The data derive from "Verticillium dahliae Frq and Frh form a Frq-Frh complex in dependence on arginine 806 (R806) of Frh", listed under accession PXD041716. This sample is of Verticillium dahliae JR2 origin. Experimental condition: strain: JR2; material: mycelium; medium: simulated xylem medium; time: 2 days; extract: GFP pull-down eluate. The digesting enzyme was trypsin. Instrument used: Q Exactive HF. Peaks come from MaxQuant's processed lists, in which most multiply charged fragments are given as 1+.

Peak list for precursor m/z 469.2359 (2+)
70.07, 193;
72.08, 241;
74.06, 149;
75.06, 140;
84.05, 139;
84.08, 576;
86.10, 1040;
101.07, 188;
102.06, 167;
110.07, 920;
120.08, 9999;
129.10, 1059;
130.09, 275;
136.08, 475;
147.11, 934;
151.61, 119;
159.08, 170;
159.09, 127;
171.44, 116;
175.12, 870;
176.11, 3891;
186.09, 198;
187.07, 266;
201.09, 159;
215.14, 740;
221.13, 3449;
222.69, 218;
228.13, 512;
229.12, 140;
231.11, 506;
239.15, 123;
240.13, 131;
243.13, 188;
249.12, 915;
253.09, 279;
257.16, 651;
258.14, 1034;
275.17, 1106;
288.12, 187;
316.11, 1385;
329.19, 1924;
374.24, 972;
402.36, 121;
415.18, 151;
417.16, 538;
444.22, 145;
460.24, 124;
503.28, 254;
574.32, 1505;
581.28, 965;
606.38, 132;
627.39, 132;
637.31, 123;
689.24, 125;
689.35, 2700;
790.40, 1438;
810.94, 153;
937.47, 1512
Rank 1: FTDAEVQK, 99%
Chemical formula: C41H64N10O15; Calculated monoisotopic mass: 936.4553 Da; Error: +2.1 ppm; Explained intensity: 68%; Cleavages seen: 7 of 7; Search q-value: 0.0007; Protein: Iron-sulfur cluster biogenesis chaperone, mitochondrial (BJF96_g2420, A0A2J8CSB9); Position in protein: 119-126; Taxon: Verticillium dahliae
Assignments: V immonium = 72.08, T immonium = 74.06, E-H2O immonium = 84.05, K-NH3 immonium = 84.08, Q immonium = 101.07, E immonium = 102.06, F immonium = 120.08, y1-H2O = 129.10, y1-NH3 = 130.09, y1 = 147.11, internal DA-CO = 159.08, internal DA = 187.07, internal AE = 201.09, a2 = 221.13, internal VQ = 228.13, internal EV = 229.12, b2-H2O = 231.11, b2 = 249.12, y2-H2O = 257.16, y2-NH3 = 258.14, y2 = 275.17, internal TDA = 288.12, internal DAE = 316.11, y3 = 374.24, internal DAEV = 415.18, internal TDAE = 417.16, precursor-H2O++ = 460.24, y4 = 503.28, y5 = 574.32, y6 = 689.35, y7 = 790.40